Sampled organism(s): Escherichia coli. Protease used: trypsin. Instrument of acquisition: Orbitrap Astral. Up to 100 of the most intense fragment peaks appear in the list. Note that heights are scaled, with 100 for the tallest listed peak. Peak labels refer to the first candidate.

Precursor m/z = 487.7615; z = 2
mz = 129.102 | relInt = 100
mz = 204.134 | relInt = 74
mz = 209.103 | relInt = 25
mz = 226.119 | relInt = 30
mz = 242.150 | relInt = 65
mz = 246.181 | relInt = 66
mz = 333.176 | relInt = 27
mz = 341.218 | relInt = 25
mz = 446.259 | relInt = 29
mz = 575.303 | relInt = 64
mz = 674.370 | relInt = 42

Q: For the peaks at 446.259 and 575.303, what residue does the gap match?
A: It works out to 129.044, which fits glutamate (E) (residue mass 129.043).

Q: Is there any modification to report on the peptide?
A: Modifications to report: none.

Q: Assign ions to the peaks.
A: 204.134 = y2, 333.176 = y3, 446.259 = y4, 575.303 = y5, 674.370 = y6, 129.102 = y1-H2O

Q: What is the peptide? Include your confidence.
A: GDKVELEGK (99%)

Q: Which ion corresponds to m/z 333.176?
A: Ion: y3. m/z: 333.176. Corresponds to the last 3 residues (EGK), charge 1+.

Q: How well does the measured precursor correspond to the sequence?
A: The theoretical value, m/z 487.7613, yields a relative error of +0.4 ppm.

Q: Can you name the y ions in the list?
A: y2, y3, y4, y5 and y6.